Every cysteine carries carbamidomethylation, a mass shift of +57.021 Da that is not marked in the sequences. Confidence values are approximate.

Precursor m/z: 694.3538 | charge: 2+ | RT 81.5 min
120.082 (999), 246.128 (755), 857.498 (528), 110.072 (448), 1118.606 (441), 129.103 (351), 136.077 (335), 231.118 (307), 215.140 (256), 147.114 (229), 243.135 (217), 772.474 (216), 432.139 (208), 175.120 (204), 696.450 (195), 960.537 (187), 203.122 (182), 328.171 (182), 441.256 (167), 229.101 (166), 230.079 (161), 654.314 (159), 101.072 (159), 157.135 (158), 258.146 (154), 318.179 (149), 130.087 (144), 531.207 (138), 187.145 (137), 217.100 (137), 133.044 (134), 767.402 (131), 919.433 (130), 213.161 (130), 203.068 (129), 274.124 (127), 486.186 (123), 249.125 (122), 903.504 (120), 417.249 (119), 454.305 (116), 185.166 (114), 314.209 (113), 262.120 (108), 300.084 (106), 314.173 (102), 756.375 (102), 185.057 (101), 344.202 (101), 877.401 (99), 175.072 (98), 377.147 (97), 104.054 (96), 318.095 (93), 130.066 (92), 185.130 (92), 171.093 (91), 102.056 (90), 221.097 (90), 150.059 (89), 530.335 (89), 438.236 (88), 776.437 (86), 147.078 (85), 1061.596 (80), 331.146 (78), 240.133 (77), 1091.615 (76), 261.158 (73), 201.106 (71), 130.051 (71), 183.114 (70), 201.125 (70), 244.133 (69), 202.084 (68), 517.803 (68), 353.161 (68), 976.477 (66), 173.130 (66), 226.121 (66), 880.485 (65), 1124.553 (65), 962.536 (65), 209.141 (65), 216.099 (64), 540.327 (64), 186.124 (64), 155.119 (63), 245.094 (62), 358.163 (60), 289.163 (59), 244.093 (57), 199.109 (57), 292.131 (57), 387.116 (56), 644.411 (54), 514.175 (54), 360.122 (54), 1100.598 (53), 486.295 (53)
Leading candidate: DSDNVPMVLVGNK
Match confidence: confident, 99%
Formula: C58H98N16O21S
Intensity explained: 19%
Taxon: Candida albicans
Precursor neutral mass: 1386.693 Da
Stretches of unproven order: D1-S2, P6-V8
Assignments:
y8: 857.498
y1-H2O: 129.103
y1: 147.114
b4: 432.139
y3: 318.179
y1-NH3: 130.087
b5: 531.207
b2: 203.068
y4: 417.249
b3-H2O: 300.084
b2-H2O: 185.057
a2: 175.072
imm(M): 104.054
b3: 318.095
y5: 530.335
y2: 261.158
y2-NH3: 244.133
Probable second peptide in the scan: FNDELLSEYQK (2+), giving b2 262.120, b3 377.147, y3 438.236, y5 654.314, y6 767.402, y7 880.485, y9 1124.553

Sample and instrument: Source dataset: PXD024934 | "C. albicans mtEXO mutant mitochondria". The sample is from Candida albicans. Digestion of the proteins employed trypsin. Instrument and fragmentation method: LTQ Orbitrap Elite, HCD.